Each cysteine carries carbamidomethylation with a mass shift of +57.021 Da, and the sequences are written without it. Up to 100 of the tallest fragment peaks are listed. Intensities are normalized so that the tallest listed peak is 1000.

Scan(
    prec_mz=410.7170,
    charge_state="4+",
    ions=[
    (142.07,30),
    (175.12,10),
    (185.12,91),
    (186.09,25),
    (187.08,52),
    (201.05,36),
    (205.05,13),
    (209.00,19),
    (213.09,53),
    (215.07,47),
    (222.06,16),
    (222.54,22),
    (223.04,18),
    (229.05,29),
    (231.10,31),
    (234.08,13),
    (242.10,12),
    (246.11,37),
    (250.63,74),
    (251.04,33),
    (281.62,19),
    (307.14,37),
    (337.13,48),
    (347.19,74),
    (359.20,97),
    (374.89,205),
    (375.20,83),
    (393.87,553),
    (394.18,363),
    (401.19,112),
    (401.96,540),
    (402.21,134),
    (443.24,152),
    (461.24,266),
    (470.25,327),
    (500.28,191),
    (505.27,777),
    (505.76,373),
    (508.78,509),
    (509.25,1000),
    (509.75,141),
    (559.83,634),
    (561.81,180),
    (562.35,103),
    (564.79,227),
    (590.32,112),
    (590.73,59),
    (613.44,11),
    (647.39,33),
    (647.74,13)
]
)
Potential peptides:
1. LRMQHGTGQLGNTAR: confident
Modifications: none | Molecular formula: C66H114N26O21S | Cleavages seen: 6 of 14 | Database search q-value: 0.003 | Protein: Large ribosomal subunit protein uL29 (rpmC, A0A1E7YTS4) | Location: 28-42 | Protein's organism: Acidithiobacillus caldus
Peak assignments: y2-17 229.05 | y4^2+ 231.10 | y2 246.11 | y3 347.19 | b10^3+ 374.89 | b11^3+ 393.87 | b3 401.19 | y4-18 443.24 | y4 461.24 | y5-18 500.28 | b9^2+ 505.27 | b10^2+ 561.81 | b11^2+ 590.32 | b12^2+ 647.39

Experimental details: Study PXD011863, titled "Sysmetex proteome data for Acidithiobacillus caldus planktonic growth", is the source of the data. The sample was obtained from Acidithiobacillus caldus. Recorded for this sample: material: planktonic cells. The proteins were cleaved with trypsin. Acquisition was done on LTQ Orbitrap Elite. The fragment scans are low resolution (about ±0.5 m/z).